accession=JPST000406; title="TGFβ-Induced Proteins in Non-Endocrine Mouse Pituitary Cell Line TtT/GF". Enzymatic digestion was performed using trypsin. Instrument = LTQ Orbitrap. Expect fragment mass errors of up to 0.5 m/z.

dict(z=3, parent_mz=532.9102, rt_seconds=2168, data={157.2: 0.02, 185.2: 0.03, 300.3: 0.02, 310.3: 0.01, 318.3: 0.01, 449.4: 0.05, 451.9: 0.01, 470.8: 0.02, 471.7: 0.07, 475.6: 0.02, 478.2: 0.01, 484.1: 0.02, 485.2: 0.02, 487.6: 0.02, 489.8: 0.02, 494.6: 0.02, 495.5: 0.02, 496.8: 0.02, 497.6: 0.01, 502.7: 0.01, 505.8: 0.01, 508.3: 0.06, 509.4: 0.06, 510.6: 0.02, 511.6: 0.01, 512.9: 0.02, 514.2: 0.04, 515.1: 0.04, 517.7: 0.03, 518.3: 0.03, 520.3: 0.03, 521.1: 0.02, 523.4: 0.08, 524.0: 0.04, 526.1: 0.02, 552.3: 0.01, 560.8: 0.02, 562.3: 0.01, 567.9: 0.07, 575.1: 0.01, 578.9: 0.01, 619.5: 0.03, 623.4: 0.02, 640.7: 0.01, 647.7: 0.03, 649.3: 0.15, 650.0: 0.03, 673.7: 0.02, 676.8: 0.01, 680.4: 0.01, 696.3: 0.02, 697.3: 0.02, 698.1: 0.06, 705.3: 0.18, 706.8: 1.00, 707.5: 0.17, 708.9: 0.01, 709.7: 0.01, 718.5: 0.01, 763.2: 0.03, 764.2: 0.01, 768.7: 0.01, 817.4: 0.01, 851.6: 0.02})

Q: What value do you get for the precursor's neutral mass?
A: Take the m/z, subtract 1.00728, multiply what remains by 3, and you get 1595.709 Da.

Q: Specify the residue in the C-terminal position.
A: Arginine (R)

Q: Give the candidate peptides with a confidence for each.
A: ALDYC[Carbamidomethyl]HSMGIMHR[Label:13C(6)] 0.99

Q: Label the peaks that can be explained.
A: 185.2 b2 | 449.4 y3 | 489.8 b8(2+) | 518.3 b9(2+) | 567.9 y9(2+) | 619.5 y5 | 649.3 y10(2+) | 706.8 y11(2+)

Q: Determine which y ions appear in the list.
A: y3, y5, y9, y10 and y11.

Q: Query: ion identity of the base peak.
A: The ion observed at m/z 706.8 is y11(2+). It represents the last 11 residues (DYCHSMGIMHR), charge 2+.

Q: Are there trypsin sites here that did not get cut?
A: None.